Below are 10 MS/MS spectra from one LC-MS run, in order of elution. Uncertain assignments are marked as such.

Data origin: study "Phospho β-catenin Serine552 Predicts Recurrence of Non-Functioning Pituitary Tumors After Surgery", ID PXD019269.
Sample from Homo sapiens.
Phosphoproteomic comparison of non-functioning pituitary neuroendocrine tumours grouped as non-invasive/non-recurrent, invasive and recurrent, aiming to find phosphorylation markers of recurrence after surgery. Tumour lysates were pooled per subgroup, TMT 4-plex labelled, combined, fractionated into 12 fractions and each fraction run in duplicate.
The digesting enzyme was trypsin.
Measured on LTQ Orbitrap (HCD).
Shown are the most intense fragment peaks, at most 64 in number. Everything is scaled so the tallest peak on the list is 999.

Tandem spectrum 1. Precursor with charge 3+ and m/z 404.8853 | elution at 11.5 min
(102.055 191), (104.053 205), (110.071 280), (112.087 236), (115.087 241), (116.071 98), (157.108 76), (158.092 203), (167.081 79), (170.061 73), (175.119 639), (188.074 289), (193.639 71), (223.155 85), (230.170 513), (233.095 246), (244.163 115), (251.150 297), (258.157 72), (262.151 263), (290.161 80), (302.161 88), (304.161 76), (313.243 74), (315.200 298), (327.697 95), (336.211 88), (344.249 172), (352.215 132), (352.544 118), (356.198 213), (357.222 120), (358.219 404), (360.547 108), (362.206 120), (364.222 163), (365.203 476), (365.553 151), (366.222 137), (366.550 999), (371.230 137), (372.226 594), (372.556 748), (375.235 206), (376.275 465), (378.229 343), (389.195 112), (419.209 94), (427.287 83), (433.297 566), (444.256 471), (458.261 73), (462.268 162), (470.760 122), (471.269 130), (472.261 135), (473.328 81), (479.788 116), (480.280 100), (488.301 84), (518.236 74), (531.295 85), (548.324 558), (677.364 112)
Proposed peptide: [+229.1629]-RERS[+79.9663]LSR
Confidence: fair
Competing matches: [+229.1629]-RERSLS[+79.9663]R (speculative)
These differ only in where the modification sits.
Precursor neutral mass: 1211.634 Da
Fragment assignments, assuming the first: y1+ +R 175.12 | y2+ +S 262.15 | y3+ +L 375.24 | b1++ +[+229.1629]-R 193.64 | b2++ +E 258.16 | b3++ +R 336.21 | y1-H2O+ 157.11 | y1-NH3+ 158.09 | y3-H2O+ 357.22 | y4-H3PO4+ 444.26 | y6-H3PO4++ 365.20 | b3-NH3++ 327.70 | precursor-H3PO4+++ 372.23 | imm E 102.06 | imm R-NH3 112.09 | whole tag 230.17

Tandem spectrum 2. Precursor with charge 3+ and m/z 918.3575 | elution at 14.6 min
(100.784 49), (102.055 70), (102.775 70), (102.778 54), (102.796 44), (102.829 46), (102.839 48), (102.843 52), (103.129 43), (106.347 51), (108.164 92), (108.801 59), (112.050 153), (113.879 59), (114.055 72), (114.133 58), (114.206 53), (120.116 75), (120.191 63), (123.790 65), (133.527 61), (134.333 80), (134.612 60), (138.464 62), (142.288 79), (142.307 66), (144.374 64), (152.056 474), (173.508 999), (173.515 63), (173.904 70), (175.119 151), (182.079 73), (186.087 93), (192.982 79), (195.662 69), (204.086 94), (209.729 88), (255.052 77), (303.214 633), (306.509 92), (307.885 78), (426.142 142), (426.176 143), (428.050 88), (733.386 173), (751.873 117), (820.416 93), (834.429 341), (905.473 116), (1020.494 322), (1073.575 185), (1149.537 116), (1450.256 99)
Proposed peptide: none found
Precursor neutral mass: 2752.051 Da

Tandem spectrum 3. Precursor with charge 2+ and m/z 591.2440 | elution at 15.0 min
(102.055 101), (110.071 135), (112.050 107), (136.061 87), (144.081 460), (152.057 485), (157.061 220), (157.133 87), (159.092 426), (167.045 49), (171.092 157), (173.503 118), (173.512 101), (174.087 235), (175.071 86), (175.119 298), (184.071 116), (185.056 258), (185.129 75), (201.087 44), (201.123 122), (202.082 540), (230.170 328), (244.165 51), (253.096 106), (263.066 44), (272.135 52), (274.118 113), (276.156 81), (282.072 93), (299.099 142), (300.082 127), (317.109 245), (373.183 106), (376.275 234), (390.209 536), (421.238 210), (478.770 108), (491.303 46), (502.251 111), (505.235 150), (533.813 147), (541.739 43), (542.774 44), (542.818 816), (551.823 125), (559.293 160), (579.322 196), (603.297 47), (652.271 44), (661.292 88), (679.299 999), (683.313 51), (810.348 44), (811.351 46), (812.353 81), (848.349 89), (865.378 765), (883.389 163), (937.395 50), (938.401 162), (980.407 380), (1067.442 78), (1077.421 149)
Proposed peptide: unidentified
Precursor neutral mass: 1180.473 Da

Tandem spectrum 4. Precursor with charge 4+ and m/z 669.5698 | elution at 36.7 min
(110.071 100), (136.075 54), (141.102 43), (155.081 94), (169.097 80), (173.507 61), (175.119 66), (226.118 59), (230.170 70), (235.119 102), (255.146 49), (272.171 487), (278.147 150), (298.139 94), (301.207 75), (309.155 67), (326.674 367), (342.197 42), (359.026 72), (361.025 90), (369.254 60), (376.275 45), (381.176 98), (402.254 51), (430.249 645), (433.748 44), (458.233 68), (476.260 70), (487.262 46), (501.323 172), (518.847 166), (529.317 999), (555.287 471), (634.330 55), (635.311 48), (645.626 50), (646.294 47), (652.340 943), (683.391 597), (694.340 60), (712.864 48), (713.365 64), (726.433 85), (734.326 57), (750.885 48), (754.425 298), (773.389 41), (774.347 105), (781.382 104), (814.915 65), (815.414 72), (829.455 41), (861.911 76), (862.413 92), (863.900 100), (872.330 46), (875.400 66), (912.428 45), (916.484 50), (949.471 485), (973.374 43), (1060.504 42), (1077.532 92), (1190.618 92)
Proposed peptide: [+229.1629]-AEVPGATGGDS[+79.9663]PHLQPAEPPGEPR
Confidence: good
Chemical formula: C109[13C]4H177N31[15N]O41P
Precursor mass error: -3.4 ppm
Share of listed intensity explained: 87%
Bonds covered: 16 of 23
Organism: Homo sapiens
Precursor neutral mass: 2674.250 Da
Fragment assignments: y1+ +R 175.12 | y2+ +P 272.17 | y4+ +GE 458.23 | y5+ +P 555.29 | y5++ 278.15 | y6+ +P 652.34 | y6++ 326.67 | y7+ +E 781.38 | y9+ +PA 949.47 | y10+ +Q 1077.53 | y11+ +L 1190.62 | y13++ +PH 712.86 | b1+ +[+229.1629]-A 301.21 | b2+ +E 430.25 | b3+ +V 529.32 | b5+ +PG 683.39 | b6+ +A 754.43 | b15++ 863.90 | b16++ +P 912.43 | y2-NH3+ 255.15 | y6-H2O+ 634.33 | y6-NH3+ 635.31 | y10-NH3+ 1060.50 | y17-H3PO4++ 861.91 | b13-H3PO4++ 694.34 | b13-H2O++ 734.33 | b14-H3PO4++ 750.89 | b15-H3PO4++ 814.92 | a2+ 402.25 | a3+ 501.32 | a6+ 726.43 | int(PA-CO) 141.10 | int(PG) 155.08 | int(PA) 169.10 | int(QP) 226.12 | int(PH) 235.12 | int(PAE) 298.14 | int(EPPG) 381.18 | int(PHLQ) 476.26 | imm H 110.07 | whole tag 230.17 | y13++ 13C 713.37 | b15-H3PO4++ 13C 815.41 | y17-H3PO4++ 13C 862.41

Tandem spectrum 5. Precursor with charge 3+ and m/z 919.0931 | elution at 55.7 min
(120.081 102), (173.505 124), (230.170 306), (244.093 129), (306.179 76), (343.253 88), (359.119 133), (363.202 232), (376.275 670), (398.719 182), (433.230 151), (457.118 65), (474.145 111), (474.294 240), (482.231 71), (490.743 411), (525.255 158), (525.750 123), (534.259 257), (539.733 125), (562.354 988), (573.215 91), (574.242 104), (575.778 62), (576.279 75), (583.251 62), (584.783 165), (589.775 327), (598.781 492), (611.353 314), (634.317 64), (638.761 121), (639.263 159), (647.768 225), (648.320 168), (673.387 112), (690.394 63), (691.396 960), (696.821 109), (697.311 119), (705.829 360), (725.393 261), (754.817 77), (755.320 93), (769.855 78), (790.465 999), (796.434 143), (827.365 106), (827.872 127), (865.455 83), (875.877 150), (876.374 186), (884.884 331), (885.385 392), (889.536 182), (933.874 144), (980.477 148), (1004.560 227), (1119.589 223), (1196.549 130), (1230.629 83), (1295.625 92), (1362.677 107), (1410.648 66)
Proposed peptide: [+229.1629]-LMHNAS[+79.9663]DSEVDQDDVVEWK[+229.1629]
Confidence: firm
Chemical formula: C109[13C]8H182N27[15N]2O43PS
Precursor mass error: -1.4 ppm
Share of listed intensity explained: 85%
Bonds covered: 17 of 18
Organism: Homo sapiens
Precursor neutral mass: 2754.257 Da
Fragment assignments: y1+ +K[+229.1629] 376.28 | y2+ +W 562.35 | y3+ +E 691.40 | y4+ +V 790.47 | y5+ +V 889.54 | y6+ +D 1004.56 | y7+ +D 1119.59 | y9+ +DQ 1362.68 | b1+ +[+229.1629]-L 343.25 | b2+ +M 474.29 | b3+ +H 611.35 | b3++ 306.18 | b4+ +N 725.39 | b4++ 363.20 | b5+ +A 796.43 | b5++ 398.72 | b7++ +S[+79.9663]D 539.73 | b8++ +S 583.25 | b9++ +E 647.77 | b11++ +VD 754.82 | b14++ +QDD 933.87 | y3-H2O+ 673.39 | y8-NH3+ 1230.63 | b6-H3PO4+ 865.46 | b6-H3PO4++ 433.23 | b7-H3PO4+ 980.48 | b7-H3PO4++ 490.74 | b8-H3PO4++ 534.26 | b8-H2O++ 574.24 | b9-H3PO4+ 1196.55 | b9-H3PO4++ 598.78 | b9-H2O++ 638.76 | b9-NH3++ 639.26 | b10-H3PO4+ 1295.63 | b10-H3PO4++ 648.32 | b11-H3PO4+ 1410.65 | b11-H3PO4++ 705.83 | b12-H3PO4++ 769.86 | b13-H3PO4++ 827.37 | b14-H3PO4++ 884.88 | int(DQ) 244.09 | int(DQD) 359.12 | int(DQDD) 474.15 | whole tag 230.17 | b11++ 13C 755.32 | b13-H3PO4++ 13C 827.87 | b14-H3PO4++ 13C 885.39

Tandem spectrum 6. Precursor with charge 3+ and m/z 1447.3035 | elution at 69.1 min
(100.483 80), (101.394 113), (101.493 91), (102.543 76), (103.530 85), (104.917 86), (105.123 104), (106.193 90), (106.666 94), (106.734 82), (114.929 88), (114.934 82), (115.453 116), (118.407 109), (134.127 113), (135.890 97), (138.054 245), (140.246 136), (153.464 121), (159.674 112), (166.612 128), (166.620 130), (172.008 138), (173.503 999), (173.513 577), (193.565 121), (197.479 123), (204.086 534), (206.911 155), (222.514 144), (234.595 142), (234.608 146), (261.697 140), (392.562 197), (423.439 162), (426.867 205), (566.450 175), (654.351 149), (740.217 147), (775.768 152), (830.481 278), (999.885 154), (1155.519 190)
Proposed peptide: unassigned
Precursor neutral mass: 4338.889 Da

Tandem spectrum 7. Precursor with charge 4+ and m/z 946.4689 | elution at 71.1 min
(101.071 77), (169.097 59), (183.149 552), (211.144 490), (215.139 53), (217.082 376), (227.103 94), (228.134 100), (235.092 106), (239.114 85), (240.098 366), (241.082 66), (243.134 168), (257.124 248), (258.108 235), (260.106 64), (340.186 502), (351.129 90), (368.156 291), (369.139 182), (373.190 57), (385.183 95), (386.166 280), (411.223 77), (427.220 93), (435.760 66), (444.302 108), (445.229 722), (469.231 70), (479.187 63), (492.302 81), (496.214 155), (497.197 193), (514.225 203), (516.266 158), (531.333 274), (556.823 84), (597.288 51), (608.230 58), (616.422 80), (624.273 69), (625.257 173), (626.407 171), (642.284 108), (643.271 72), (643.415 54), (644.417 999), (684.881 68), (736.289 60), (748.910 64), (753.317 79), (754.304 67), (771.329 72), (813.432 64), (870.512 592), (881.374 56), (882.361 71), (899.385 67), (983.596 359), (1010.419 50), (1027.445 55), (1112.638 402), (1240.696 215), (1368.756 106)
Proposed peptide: [+229.1629]-TLSLPELEQQQEQQQEQQQEQVQM[+15.9949]LAPLES
Confidence: good
Chemical formula: C156[13C]4H261N42[15N]O60S
Precursor mass error: -1.4 ppm
Share of listed intensity explained: 78%
Bonds covered: 11 of 29
Organism: Homo sapiens
Precursor neutral mass: 3781.846 Da
Fragment assignments: y2+ +ES 235.09 | y4+ +PL 445.23 | y5+ +A 516.27 | b2+ +[+229.1629]-TL 444.30 | b3+ +S 531.33 | b4+ +L 644.42 | b6+ +PE 870.51 | b7+ +L 983.60 | b8+ +E 1112.64 | b9+ +Q 1240.70 | b10+ +Q 1368.76 | y2-H2O+ 217.08 | y4-H2O+ 427.22 | b4-H2O+ 626.41 | a4+ 616.42 | int(AP) 169.10 | int(LP-CO) 183.15 | int(LP) 211.14 | int(EL-CO) 215.14 | int(PE) 227.10 | int(QV) 228.13 | int(EQ-H2O) 240.10 | int(EL) 243.13 | int(QQ) 257.12 | int(EQ) 258.11 | int(LPE) 340.19 | int(EQQ-H2O) 368.16 | int(QQQ) 385.18 | int(EQQ) 386.17 | int(APLE) 411.22 | int(PELE) 469.23 | int(EQQQ) 514.23 | int(PELEQ) 597.29 | imm Q 101.07

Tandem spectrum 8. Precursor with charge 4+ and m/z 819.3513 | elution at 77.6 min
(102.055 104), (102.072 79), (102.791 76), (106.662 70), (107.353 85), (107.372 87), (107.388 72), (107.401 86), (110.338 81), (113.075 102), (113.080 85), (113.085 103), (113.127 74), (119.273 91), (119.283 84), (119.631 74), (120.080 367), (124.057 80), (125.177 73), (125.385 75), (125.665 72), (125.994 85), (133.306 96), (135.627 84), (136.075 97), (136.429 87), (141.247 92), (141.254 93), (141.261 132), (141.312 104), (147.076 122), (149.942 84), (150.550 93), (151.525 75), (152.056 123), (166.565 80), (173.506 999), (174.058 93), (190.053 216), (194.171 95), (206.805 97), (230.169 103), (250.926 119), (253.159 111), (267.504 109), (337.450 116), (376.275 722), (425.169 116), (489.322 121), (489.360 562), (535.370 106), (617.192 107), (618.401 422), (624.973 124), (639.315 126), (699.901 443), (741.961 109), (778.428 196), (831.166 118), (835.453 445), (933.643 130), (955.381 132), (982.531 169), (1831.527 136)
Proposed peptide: [+42.0106]-M[+15.9949]EDS[+79.9663]MDMDMSPLRPQNYLFGC[+57.0215]ELK[+229.1629]
Confidence: speculative
Competing matches: [+42.0106]-MEDSM[+15.9949]DMDMS[+79.9663]PLRPQNYLFGC[+57.0215]ELK[+229.1629] (speculative); [+42.0106]-MEDS[+79.9663]MDM[+15.9949]DMSPLRPQNYLFGC[+57.0215]ELK[+229.1629] (speculative); [+42.0106]-MEDS[+79.9663]M[+15.9949]DMDMSPLRPQNYLFGC[+57.0215]ELK[+229.1629] (speculative)
These differ only in where the modification sits.
Precursor neutral mass: 3273.376 Da
Fragment assignments, assuming the first: y1+ +K[+229.1629] 376.28 | y2+ +L 489.36 | y3+ +E 618.40 | y4+ +C[+57.0215] 778.43 | y5+ +G 835.45 | b1+ +[+42.0106]-M[+15.9949] 190.05 | imm E 102.06 | imm F 120.08 | imm Y 136.08 | whole tag 230.17

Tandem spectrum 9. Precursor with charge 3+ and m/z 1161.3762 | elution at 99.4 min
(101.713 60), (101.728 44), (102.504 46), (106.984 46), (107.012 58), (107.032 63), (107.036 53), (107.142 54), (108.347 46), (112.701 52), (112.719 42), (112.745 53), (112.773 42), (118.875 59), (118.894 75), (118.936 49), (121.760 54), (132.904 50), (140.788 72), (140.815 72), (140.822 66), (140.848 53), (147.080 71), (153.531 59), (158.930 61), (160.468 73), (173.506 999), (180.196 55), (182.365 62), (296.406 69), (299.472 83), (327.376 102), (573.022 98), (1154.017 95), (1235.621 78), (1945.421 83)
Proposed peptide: not identified
Precursor neutral mass: 3481.107 Da

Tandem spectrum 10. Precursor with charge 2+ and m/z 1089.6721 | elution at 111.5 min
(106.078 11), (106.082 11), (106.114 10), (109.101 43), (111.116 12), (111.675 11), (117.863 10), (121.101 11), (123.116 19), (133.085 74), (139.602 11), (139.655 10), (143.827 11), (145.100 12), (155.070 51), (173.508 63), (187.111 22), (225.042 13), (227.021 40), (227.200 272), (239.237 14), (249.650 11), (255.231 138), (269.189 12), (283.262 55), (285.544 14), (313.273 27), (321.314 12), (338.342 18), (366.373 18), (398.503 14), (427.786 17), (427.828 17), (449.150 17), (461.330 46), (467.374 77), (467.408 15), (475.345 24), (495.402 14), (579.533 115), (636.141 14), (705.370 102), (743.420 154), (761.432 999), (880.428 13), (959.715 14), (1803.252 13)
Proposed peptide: no confident match
Precursor neutral mass: 2177.330 Da